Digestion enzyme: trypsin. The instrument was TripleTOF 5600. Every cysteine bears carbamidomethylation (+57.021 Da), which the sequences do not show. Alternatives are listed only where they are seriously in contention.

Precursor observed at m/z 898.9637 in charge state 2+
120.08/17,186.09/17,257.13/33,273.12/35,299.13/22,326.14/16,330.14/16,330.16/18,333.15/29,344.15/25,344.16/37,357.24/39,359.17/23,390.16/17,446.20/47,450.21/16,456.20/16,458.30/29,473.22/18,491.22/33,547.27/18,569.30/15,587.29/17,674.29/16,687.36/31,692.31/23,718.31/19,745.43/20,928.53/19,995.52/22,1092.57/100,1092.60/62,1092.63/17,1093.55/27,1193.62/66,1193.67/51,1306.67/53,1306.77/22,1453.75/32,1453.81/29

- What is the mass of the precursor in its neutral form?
  Result 1795.913 Da; calc: (m/z − 1.00728) × 2.

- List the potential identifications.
  1. SANAFLTPSYTWTPLK | 0.99

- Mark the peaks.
  int. ANA at 257.13 | b3 at 273.12 | b4-H2O at 326.14 | b4 at 344.16 | y3 at 357.24 | y4 at 458.30 | b5-H2O at 473.22 | b5 at 491.22 | b6-NH3 at 587.29 | b7-H2O at 687.36 | y6 at 745.43 | y8 at 995.52 | y9 at 1092.57 | y10 at 1193.62 | y12 at 1453.75